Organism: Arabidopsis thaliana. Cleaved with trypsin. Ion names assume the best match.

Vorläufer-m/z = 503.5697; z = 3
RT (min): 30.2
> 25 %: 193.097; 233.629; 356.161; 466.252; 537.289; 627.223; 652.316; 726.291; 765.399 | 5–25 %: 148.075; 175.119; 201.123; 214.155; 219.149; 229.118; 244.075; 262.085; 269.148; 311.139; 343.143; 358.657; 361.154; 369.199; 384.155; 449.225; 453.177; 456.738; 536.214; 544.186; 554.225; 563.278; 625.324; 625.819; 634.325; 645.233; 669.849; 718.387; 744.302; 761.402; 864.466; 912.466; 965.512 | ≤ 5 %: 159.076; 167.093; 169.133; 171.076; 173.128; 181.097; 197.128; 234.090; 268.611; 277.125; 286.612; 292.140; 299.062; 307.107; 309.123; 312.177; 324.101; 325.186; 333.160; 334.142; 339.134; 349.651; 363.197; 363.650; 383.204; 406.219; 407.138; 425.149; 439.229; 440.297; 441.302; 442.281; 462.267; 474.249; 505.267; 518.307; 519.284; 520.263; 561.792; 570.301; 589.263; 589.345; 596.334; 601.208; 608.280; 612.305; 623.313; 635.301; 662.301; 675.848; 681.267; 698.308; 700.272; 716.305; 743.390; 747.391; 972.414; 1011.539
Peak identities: {"y_4": 466.252, "y_6": 652.316, "a_1": 193.097, "y_5": 537.289, "y_4++": 233.629, "a_2": 356.161, "y_7": 765.399, "b_4-H2O": 627.223, "b_5-H2O": 726.291, "b_2": 384.155, "y_1": 175.119, "y_3": 369.199, "b_4": 645.233, "b_3": 544.186, "int ID": 229.118, "y_5++": 269.148, "int C(cam)TV-H2O": 343.143, "y_8": 864.466, "y_4-NH3": 449.225, "b_5": 744.302, "y_10++": 563.278, "y_9": 965.512, "int C(cam)T": 262.085, "int C(cam)TV": 361.154, "int TV": 201.123, "int C(cam)T-H2O": 244.075, "y_2": 312.177, "y_7++": 383.204, "int C(cam)T-CO": 234.090, "int TV-CO": 173.128, "int YC(cam)": 324.101, "y_7-H2O": 747.391, "b_7": 972.414, "a_5": 716.305, "int PGH": 292.140, "y_5-NH3": 520.263, "int YC(cam)T": 425.149, "int YC(cam)T-H2O": 407.138}
Shortlist:
- (cam)-YYC(cam)TVIDAPGHR 75%
Neutral mass: 1507.687 Da